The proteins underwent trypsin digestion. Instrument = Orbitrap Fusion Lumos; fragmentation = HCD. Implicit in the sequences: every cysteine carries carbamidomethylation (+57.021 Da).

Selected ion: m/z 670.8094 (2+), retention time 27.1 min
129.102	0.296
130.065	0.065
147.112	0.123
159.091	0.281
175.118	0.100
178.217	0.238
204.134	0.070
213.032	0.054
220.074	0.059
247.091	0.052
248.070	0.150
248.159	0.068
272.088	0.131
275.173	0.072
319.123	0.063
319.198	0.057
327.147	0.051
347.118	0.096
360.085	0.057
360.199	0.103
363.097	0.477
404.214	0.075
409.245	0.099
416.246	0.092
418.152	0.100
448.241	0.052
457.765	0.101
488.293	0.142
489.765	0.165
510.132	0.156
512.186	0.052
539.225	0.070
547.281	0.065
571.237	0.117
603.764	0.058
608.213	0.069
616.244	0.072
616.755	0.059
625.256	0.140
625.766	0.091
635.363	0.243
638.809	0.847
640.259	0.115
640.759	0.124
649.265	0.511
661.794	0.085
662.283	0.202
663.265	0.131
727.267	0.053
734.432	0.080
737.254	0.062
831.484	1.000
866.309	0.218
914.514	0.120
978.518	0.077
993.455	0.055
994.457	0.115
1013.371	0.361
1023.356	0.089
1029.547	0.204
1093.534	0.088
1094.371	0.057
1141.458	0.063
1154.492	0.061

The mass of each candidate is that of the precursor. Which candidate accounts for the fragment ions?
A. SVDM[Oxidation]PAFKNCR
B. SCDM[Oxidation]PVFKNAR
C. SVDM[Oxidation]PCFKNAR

Answer: B
Totals of matched b and y ions: 2 for A, 13 for B and 5 for C.

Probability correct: 0.99
Ion assignments:
m/z 175.118: y1
m/z 220.074: a2
m/z 248.070: b2
m/z 360.199: y3
m/z 363.097: b3
m/z 416.246: y7²⁺
m/z 457.765: y8-CH4SO²⁺
m/z 488.293: y4
m/z 489.765: y8²⁺
m/z 510.132: b4
m/z 539.225: b9-H2O²⁺
m/z 547.281: y9²⁺
m/z 635.363: y5
m/z 638.809: p-CH4SO²⁺
m/z 734.432: y6
m/z 831.484: y7
m/z 914.514: y8-CH4SO
m/z 978.518: y8
m/z 1029.547: y9-CH4SO